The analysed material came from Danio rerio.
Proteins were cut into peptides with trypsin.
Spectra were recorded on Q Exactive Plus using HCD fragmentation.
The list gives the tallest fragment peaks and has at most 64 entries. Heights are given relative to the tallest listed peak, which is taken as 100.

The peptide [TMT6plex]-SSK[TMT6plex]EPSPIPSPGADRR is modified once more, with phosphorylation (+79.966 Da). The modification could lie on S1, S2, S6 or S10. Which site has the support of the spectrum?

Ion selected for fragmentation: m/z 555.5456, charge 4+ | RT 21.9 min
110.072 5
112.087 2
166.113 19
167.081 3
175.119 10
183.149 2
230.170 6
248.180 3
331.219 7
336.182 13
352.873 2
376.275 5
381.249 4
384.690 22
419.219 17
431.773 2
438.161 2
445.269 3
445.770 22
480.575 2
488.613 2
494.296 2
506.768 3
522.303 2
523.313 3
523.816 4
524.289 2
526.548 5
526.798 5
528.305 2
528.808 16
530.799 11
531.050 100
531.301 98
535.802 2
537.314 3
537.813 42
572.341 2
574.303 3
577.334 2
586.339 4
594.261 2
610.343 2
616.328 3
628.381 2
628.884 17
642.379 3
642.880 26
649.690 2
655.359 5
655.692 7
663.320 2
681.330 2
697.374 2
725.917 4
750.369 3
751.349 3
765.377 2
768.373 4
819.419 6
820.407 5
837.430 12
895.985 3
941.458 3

It is S10, and not S6, that fits b6++ at 537.813, b7++ at 586.339 and b8++ at 642.880. Agreement with b4++ at 445.770, b6++ at 537.813 and b8++ at 642.880 is found for S10 but not for S2. The evidence from b4++ at 445.770, b6++ at 537.813 and b8++ at 642.880 fits S10 and not S1. The modification is located at S10, i.e. [TMT6plex]-SSK[TMT6plex]EPSPIPS[Phospho]PGADRR.

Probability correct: 99%
Peaks accounted for:
175.119	y1+
331.219	y2+
166.113	y2++
574.303	y5+
336.182	y6++
381.249	b3++
445.770	b4++
494.296	b5++
537.813	b6++
586.339	b7++
642.880	b8++
837.430	y8-H3PO4+
419.219	y8-H3PO4++
524.289	y10-H3PO4++
616.328	y12-H3PO4++
528.808	b6-H2O++
577.334	b7-H2O++
725.917	b10-H3PO4++
895.985	b14-H3PO4++
531.050	precursor-H3PO4++++
112.087	R-NH3 immonium
230.170	whole tag
531.301	precursor-H3PO4++++ 13C